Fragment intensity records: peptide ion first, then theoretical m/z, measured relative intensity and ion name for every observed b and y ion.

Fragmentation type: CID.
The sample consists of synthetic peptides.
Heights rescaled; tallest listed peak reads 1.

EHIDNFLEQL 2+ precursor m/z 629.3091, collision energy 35
260.160 0.229 <y2>, 267.109 0.021 <b2>, 305.135 0.004 <b5²⁺>, 380.193 0.029 <b3>, 389.203 0.179 <y3>, 435.211 0.097 <b7²⁺>, 495.220 0.047 <b4>, 499.733 0.615 <b8²⁺>, 502.287 0.129 <y4>, 563.762 1.000 <b9²⁺>
609.263 0.162 <b5>, 649.356 0.080 <y5>, 756.331 0.347 <b6>, 763.398 0.037 <y6>, 869.415 0.894 <b7>, 878.425 0.041 <y7>, 991.509 0.017 <y8>, 998.458 0.713 <b8>, 1126.516 0.124 <b9>, 1128.568 0.011 <y9>

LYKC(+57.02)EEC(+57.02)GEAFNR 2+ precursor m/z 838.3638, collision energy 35
277.155 0.028 <b2>, 289.162 0.063 <y2>, 347.169 0.009 <y6²⁺>, 405.250 0.047 <b3>, 412.186 0.007 <b6²⁺>, 427.185 0.008 <y7²⁺>, 436.230 0.157 <y3>, 492.202 0.007 <b7²⁺>, 507.267 0.349 <y4>, 556.227 0.006 <y9²⁺>
565.280 0.222 <b4>, 585.234 0.003 <b9²⁺>, 636.243 0.110 <y10²⁺>, 636.310 0.110 <y5>, 693.331 0.308 <y6>, 694.286 0.178 <b11²⁺>, 694.323 0.178 <b5>, 700.290 1.000 <y11²⁺>, 751.308 0.016 <b12²⁺>, 781.822 0.244 <y12²⁺>
823.365 0.203 <b6>, 853.362 0.435 <y7>, 982.405 0.344 <y8>, 983.396 0.246 <b7>, 1040.418 0.021 <b8>, 1111.447 0.368 <y9>, 1169.460 0.148 <b9>, 1240.497 0.104 <b10>, 1271.478 0.845 <y10>, 1387.566 0.075 <b11>
1399.573 0.103 <y11>, 1501.609 0.041 <b12>

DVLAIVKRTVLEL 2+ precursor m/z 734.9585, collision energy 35
215.103 0.128 <b2>, 261.145 0.015 <y2>, 328.187 0.545 <b3>, 374.229 0.044 <y3>, 399.224 0.799 <b4>, 429.774 0.007 <y7²⁺>, 448.290 0.015 <b8²⁺>, 473.297 0.014 <y4>, 479.308 0.049 <y8²⁺>, 498.814 0.029 <b9²⁺>
512.308 0.375 <b5>, 535.850 0.136 <y9²⁺>, 548.348 0.060 <b10²⁺>, 571.369 0.374 <y10²⁺>, 574.345 0.018 <y5>, 604.890 0.152 <b11²⁺>, 611.376 0.160 <b6>, 627.911 0.605 <y11²⁺>, 669.411 0.590 <b12²⁺>, 677.445 0.448 <y12²⁺>
730.446 0.088 <y6>, 739.471 0.004 <b7>, 858.541 0.687 <y7>, 895.572 0.160 <b8>, 957.609 1.000 <y8>, 996.620 0.070 <b9>, 1070.693 0.547 <y9>, 1095.688 0.315 <b10>, 1141.730 0.286 <y10>, 1208.772 0.105 <b11>
1254.814 0.053 <y11>, 1337.815 0.006 <b12>

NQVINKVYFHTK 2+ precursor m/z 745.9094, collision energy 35
243.109 0.283 <b2>, 248.160 0.112 <y2>, 342.177 0.599 <b3>, 349.203 0.056 <b6²⁺>, 385.219 0.178 <y3>, 455.261 0.160 <b4>, 480.269 0.013 <b8²⁺>, 532.288 0.295 <y4>, 553.803 0.041 <b9²⁺>, 569.304 0.068 <b5>
575.324 0.052 <y9²⁺>, 622.333 0.259 <b10²⁺>, 624.859 0.462 <y10²⁺>, 672.857 1.000 <b11²⁺>, 688.888 0.166 <y11²⁺>, 695.351 0.792 <y5>, 697.399 0.176 <b6>, 794.420 0.479 <y6>, 796.468 0.349 <b7>, 922.515 0.292 <y7>
959.531 0.254 <b8>, 1036.557 0.674 <y8>, 1106.599 0.332 <b9>, 1149.641 0.733 <y9>, 1243.658 0.300 <b10>, 1248.710 0.430 <y10>, 1344.706 0.052 <b11>

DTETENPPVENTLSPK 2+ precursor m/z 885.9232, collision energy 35
331.198 0.034 <y3>, 346.124 0.009 <b3>, 444.245 0.006 <y8²⁺>, 444.282 0.006 <y4>, 447.172 0.031 <b4>, 492.772 0.001 <y9²⁺>, 541.298 0.046 <y10²⁺>, 545.329 0.013 <y5>, 576.215 0.049 <b5>, 598.320 0.014 <y11²⁺>
659.372 0.034 <y6>, 690.258 0.230 <b6>, 713.365 0.038 <y13²⁺>, 777.886 0.020 <y14²⁺>, 787.310 0.025 <b7>, 788.415 0.067 <y7>, 828.410 0.005 <y15²⁺>, 887.483 0.001 <y8>, 983.432 0.036 <b9>, 984.536 0.088 <y9>
1081.589 1.000 <y10>, 1112.474 0.018 <b10>, 1195.632 0.230 <y11>, 1226.517 0.007 <b11>, 1324.674 0.035 <y12>, 1327.565 0.004 <b12>, 1425.722 0.012 <y13>, 1440.649 0.051 <b13>, 1527.681 0.071 <b14>, 1554.765 0.001 <y14>
1624.734 0.002 <b15>

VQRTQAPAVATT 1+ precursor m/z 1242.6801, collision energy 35
384.235 0.096 <b3>, 391.219 0.003 <y4>, 462.256 0.020 <y5>, 485.283 0.115 <b4>, 559.309 0.264 <y6>, 613.342 0.288 <b5>, 630.346 0.098 <y7>, 684.379 0.405 <b6>, 758.404 0.018 <y8>, 781.432 0.052 <b7>
852.469 0.253 <b8>, 859.452 0.016 <y9>, 951.537 0.228 <b9>, 1015.553 0.417 <y10>, 1022.574 0.310 <b10>, 1123.622 1.000 <b11>, 1143.612 0.069 <y11>

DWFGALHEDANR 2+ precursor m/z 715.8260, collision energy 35
289.162 0.063 <y2>, 302.114 0.100 <b2>, 360.199 0.189 <y3>, 371.167 0.088 <y6²⁺>, 414.195 0.035 <b7²⁺>, 427.709 0.068 <y7²⁺>, 449.182 0.032 <b3>, 475.226 0.253 <y4>, 491.739 0.214 <y9²⁺>, 506.203 0.167 <b4>
536.230 0.056 <b9²⁺>, 565.273 0.756 <y10²⁺>, 571.749 0.141 <b10²⁺>, 577.241 0.253 <b5>, 604.269 0.407 <y5>, 658.313 0.651 <y11²⁺>, 690.325 0.285 <b6>, 741.327 1.000 <y6>, 827.383 0.187 <b7>, 854.411 0.434 <y7>
925.449 0.215 <y8>, 956.426 0.173 <b8>, 982.470 0.532 <y9>, 1071.453 0.230 <b9>, 1129.538 0.205 <y10>, 1142.490 0.076 <b10>, 1256.533 0.088 <b11>

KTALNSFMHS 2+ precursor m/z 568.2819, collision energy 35
230.150 0.047 <b2>, 243.109 0.186 <y2>, 301.187 0.021 <b3>, 304.628 0.006 <y5²⁺>, 308.177 0.007 <b6²⁺>, 361.650 0.004 <y6²⁺>, 374.149 0.068 <y3>, 414.271 0.093 <b4>, 504.234 0.049 <y9²⁺>, 515.761 1.000 <b9²⁺>
521.218 0.124 <y4>, 528.314 0.071 <b5>, 608.250 0.149 <y5>, 615.346 0.037 <b6>, 722.293 0.267 <y6>, 762.414 0.104 <b7>, 835.377 0.139 <y7>, 893.455 0.720 <b8>, 906.414 0.372 <y8>, 1007.461 0.623 <y9>
1030.514 0.040 <b9>

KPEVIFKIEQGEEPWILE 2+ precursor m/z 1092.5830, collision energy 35
355.198 0.011 <b3>, 374.229 0.004 <y3>, 454.266 0.032 <b4>, 560.308 0.008 <y4>, 567.350 0.085 <b5>, 635.364 0.004 <b11²⁺>, 657.361 0.249 <y5>, 699.885 0.011 <b12²⁺>, 714.419 0.121 <b6>, 735.877 0.004 <y12²⁺>
764.406 0.021 <b13²⁺>, 786.403 0.043 <y6>, 809.412 0.011 <y13²⁺>, 812.933 0.022 <b14²⁺>, 842.513 0.097 <b7>, 905.972 0.241 <b15²⁺>, 915.446 0.007 <y7>, 915.488 0.007 <y15²⁺>, 955.598 0.191 <b8>, 962.514 1.000 <b16²⁺>
972.467 0.039 <y8>, 980.009 0.007 <y16²⁺>, 1019.056 0.880 <b17²⁺>, 1028.536 0.045 <y17²⁺>, 1084.640 0.035 <b9>, 1100.526 0.011 <y9>, 1212.699 0.176 <b10>, 1229.568 0.055 <y10>, 1269.720 0.029 <b11>, 1342.652 0.028 <y11>
1398.763 0.171 <b12>, 1470.747 0.071 <y12>, 1527.805 0.409 <b13>, 1617.816 0.044 <y13>, 1624.858 0.014 <b14>, 1730.900 0.021 <y14>, 1810.937 0.012 <b15>, 1829.968 0.015 <y15>, 1924.021 0.004 <b16>, 1959.011 0.022 <y16>